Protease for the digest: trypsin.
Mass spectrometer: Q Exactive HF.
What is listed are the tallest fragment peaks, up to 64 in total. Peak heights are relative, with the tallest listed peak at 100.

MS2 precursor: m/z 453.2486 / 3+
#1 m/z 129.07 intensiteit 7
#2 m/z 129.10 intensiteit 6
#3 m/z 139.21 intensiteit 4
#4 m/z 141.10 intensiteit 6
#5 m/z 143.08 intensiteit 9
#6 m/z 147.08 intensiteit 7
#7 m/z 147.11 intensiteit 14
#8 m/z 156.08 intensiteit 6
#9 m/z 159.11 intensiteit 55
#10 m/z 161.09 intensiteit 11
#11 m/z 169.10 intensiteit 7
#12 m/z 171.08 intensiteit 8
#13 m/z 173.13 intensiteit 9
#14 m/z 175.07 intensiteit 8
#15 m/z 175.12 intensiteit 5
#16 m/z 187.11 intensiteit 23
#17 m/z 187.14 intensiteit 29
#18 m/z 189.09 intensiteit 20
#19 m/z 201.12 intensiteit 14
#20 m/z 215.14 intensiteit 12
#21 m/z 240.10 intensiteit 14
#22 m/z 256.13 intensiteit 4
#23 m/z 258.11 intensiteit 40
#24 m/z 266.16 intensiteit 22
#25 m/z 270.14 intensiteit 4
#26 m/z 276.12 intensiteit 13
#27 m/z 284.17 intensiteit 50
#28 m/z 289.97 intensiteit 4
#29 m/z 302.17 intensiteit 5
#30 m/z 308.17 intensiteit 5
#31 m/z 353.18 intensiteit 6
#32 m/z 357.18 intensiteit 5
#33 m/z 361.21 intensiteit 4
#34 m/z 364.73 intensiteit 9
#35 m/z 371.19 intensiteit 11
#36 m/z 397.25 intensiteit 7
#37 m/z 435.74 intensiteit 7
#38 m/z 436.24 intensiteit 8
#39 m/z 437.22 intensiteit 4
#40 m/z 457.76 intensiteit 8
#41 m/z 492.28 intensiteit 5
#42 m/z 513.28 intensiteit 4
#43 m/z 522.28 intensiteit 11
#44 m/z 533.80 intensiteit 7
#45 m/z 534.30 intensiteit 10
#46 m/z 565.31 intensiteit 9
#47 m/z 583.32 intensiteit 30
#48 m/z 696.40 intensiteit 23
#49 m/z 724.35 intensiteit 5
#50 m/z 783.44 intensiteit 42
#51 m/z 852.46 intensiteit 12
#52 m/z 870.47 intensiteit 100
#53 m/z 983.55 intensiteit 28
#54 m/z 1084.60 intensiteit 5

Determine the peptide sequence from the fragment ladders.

In neutral form, the 3+ precursor at m/z 453.2486 has a mass of 1356.724 Da.

Starting from water plus a proton (19.018), the y series reads from the C-terminus:
y1 147.11: +128.09 = K
y2 284.17: +137.06 = H
y3 397.25: +113.08 = L/I
y? 583.32: +186.07 = a gap (could be W, or A + D, or E + G, in either order)
y? 696.40: +113.08 = L/I
y? 783.44: +87.04 = S
y? 870.47: +87.03 = S
y? 983.55: +113.08 = L/I
y? 1084.60: +101.05 = T
MH+ - last y ion: 273.13 = a gap (could be C(+57.02) + L/I, or S + W, in either order)

Sequence with mass gaps: {273.13}TLSSL{186.07}LHK. Each L may be isoleucine.

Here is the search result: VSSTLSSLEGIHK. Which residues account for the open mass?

VSS weighs 273.132, for the gap of 273.13.
EG weighs 186.064, for the gap of 186.07.
The peptide's calculated mass is 1356.725 Da.

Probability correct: 99%
Peak identities: 147.11 (y1) | 284.17 (y2) | 397.25 (y3) | 583.32 (y5) | 696.40 (y6) | 783.44 (y7) | 870.47 (y8) | 435.74 (y8(2+)) | 983.55 (y9) | 492.28 (y9(2+)) | 1084.60 (y10) | 187.11 (b2) | 129.10 (y1-18) | 266.16 (y2-18) | 565.31 (y5-18) | 852.46 (y8-18) | 533.80 (y10-18(2+)) | 169.10 (b2-18) | 256.13 (b3-18) | 357.18 (b4-18) | 159.11 (a2) | 147.08 (int(SS-28)) | 161.09 (int(ST-28)) | 171.08 (int(ST-18)) | 173.13 (int(LS-28)) | 175.07 (int(SS)) | 187.14 (int(TL-28)) | 189.09 (int(ST)) | 201.12 (int(LS)) | 215.14 (int(TL)) | 258.11 (int(SST-18)) | 276.12 (int(SST)) | 302.17 (int(STL)) | 308.17 (int(GIH)) | 436.24 (y8(2+) M+1)